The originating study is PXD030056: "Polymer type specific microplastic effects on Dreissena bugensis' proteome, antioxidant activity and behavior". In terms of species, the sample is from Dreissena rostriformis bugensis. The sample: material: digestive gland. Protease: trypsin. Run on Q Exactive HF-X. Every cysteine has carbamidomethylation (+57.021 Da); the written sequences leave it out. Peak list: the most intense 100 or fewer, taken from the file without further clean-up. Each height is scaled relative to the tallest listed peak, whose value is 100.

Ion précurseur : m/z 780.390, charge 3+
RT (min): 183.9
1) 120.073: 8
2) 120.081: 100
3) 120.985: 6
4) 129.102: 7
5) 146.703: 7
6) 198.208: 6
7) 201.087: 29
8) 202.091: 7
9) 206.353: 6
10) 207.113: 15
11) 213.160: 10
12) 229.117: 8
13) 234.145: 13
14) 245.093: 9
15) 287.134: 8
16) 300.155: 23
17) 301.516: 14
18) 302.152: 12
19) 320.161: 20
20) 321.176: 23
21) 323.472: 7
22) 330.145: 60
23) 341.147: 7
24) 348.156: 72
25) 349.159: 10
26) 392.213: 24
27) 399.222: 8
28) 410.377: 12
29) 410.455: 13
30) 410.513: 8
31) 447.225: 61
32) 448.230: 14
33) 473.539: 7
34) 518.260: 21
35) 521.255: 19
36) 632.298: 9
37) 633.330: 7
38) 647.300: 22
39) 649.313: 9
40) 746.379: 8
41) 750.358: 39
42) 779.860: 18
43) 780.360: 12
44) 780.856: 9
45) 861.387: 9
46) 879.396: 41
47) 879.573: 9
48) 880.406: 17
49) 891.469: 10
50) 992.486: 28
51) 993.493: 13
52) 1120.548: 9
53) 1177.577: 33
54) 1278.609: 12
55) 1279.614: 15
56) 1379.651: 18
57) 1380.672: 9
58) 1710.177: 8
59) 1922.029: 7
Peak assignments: 120.081 [immonium F]; 129.102 [y1-H2O]; 201.087 [b2]; 202.091 [b2 M+1]; 213.160 [internal VL]; 229.117 [internal EV]; 234.145 [y2]; 287.134 [internal TGQ]; 300.155 [internal VAE]; 320.161 [a3]; 321.176 [y3]; 330.145 [b3-H2O]; 348.156 [b3]; 349.159 [b3 M+1]; 392.213 [y4]; 399.222 [internal VAEV]; 447.225 [b4]; 448.230 [b4 M+1]; 518.260 [b5]; 521.255 [y5]; 632.298 [y6-NH3]; 647.300 [b6]; 649.313 [y6]; 746.379 [b7]; 750.358 [y7]; 861.387 [y8-H2O]; 879.396 [y8]; 880.406 [y8 M+1]; 992.486 [y9]; 993.493 [y9 M+1]; 1120.548 [y10]; 1177.577 [y11]; 1278.609 [y12]; 1279.614 [y12 M+1]; 1379.651 [y13]
Likeliest peptide: (ac)-ASFVAEVLTTTGQLETQEASSK
Posterior probability: 99%
Modified residues: acetylation on the N-terminus
Matched intensity: 78%
Source protein: Centromere/kinetochore protein zw10 (DPMN_009191, A0A9D4N0T0)
Residues: 2-23